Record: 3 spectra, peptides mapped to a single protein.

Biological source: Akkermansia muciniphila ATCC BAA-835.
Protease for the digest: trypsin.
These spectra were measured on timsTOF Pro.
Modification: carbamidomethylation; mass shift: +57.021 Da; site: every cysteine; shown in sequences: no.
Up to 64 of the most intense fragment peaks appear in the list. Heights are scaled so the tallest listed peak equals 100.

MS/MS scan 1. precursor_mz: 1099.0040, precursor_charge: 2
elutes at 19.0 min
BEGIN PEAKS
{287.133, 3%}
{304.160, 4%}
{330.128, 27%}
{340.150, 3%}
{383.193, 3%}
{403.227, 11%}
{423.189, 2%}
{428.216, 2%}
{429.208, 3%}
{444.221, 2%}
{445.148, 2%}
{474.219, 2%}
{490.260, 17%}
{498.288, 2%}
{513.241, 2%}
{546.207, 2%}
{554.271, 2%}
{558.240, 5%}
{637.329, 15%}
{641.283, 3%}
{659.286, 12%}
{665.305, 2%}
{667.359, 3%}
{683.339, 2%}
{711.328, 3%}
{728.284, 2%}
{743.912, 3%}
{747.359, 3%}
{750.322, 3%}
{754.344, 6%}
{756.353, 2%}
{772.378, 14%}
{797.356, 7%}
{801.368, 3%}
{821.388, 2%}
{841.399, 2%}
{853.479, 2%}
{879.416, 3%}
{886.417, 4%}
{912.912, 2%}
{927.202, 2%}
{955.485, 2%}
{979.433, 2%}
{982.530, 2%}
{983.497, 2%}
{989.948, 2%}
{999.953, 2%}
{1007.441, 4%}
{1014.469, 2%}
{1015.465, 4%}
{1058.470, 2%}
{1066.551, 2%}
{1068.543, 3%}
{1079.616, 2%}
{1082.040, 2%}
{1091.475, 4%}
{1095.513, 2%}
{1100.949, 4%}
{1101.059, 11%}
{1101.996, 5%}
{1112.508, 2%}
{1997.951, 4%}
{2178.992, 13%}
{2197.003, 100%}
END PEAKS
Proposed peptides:
  AEEIDTINQADSLCFSVER (99%)
Peak identities: 2197.003 = parent, 330.128 = b3, 490.260 = y4, 637.329 = y5, 772.378 = b7, 659.286 = b6, 403.227 = y3, 797.356 = y6, 558.240 = b5, 304.160 = y2, 886.417 = b8, 641.283 = b6-H2O, 287.133 = y2-NH3, 1014.469 = b9, 989.948 = y17-H2O++, 1112.508 = y9

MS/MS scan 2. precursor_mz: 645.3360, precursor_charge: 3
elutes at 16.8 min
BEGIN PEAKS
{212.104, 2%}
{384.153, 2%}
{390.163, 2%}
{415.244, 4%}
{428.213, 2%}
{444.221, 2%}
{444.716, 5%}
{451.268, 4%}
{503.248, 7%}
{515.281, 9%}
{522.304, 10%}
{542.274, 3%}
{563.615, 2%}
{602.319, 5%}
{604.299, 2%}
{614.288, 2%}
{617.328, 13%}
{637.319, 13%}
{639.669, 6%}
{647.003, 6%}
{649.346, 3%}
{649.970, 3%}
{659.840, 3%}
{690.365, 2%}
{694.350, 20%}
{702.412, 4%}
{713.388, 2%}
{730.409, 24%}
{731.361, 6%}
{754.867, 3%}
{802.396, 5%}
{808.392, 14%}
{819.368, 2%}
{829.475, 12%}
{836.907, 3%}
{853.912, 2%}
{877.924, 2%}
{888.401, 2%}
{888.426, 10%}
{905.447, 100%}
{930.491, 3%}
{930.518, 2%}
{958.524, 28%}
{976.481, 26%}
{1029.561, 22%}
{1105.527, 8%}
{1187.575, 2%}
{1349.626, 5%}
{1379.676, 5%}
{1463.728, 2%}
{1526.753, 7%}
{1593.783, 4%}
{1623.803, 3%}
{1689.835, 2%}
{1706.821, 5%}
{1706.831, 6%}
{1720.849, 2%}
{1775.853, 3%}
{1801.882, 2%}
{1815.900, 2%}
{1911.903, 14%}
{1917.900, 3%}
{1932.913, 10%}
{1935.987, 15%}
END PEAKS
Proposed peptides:
  KVPYEIVEAPNGDAYIR (99%)
Peak identities: 905.447 = y8, 958.524 = b8, 976.481 = y9, 730.409 = b6, 1029.561 = b9, 694.350 = y6, 808.392 = y7, 637.319 = y5, 617.328 = b5, 829.475 = b7, 888.426 = y8-NH3, 522.304 = y4, 515.281 = b9++, 1105.527 = y10, 503.248 = internal PYEI, 731.361 = internal PYEIVE, 639.669 = parent-NH3+++, 1706.831 = y15, 444.716 = y8-NH3++, 602.319 = internal PYEIV, 415.244 = b7++, 451.268 = y3, 702.412 = a6, 649.346 = b12++, 390.163 = internal PYE, 1187.575 = y11-NH3, 1689.835 = y15-NH3, 853.912 = y15++, 212.104 = internal PN, 713.388 = b6-NH3, 444.221 = y8-H2O++, 384.153 = internal PNGD

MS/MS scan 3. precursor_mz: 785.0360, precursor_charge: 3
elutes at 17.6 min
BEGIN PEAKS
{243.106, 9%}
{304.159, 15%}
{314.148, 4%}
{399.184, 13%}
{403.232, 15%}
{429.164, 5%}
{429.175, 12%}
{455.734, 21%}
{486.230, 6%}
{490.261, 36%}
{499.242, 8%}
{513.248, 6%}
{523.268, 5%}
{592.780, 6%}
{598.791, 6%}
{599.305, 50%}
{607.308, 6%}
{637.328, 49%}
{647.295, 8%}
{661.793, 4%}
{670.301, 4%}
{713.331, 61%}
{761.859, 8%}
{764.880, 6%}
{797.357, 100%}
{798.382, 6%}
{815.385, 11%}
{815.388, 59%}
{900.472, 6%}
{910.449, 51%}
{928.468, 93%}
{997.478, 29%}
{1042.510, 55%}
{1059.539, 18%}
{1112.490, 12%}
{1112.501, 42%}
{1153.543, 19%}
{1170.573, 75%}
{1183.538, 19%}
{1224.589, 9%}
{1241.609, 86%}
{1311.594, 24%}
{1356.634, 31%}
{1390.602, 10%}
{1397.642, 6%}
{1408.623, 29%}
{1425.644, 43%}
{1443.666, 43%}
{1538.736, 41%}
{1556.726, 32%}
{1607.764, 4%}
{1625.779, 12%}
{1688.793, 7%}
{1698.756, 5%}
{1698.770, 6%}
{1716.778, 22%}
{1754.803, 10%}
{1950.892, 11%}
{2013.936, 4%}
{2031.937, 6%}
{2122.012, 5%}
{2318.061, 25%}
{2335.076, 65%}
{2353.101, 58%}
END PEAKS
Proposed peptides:
  RAEEIDTINQADSLCFSVER (99%)
Peak identities: 797.357 = y6, 928.468 = b8, 1241.609 = b11, 1170.573 = b10, 713.331 = y12++, 815.388 = b7, 2353.101 = parent, 1042.510 = b9, 910.449 = y7, 599.305 = b5, 637.328 = y5, 1443.666 = b13, 1425.644 = y12, 1112.501 = y9, 1538.736 = y13, 490.261 = y4, 1556.726 = b14, 1356.634 = b12, 997.478 = y8, 1408.623 = y12-NH3, 1311.594 = y11, 1716.778 = b15, 1153.543 = b10-NH3, 1183.538 = y10, 304.159 = y2, 403.232 = y3, 399.184 = y6++, 1950.892 = b17, 1754.803 = y15, 243.106 = internal NQ, 1224.589 = b11-NH3, 647.295 = y11-H2O++, 499.242 = y8++, 1688.793 = a15, 486.230 = b4, 2031.937 = b18-H2O, 900.472 = a8, 513.248 = b9-NH3++, 1698.770 = b15-H2O, 670.301 = b12-NH3++

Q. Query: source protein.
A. Chaperone protein DnaK (dnaK, B2UKV6).

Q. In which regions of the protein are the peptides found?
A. KVPYEIVEAPNGDAYIR (86-102), RAEEIDTINQADSLCFSVER (526-545), AEEIDTINQADSLCFSVER (527-545).

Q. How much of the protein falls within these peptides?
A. The sequence coverage is 37 of 642 residues, equal to 6%.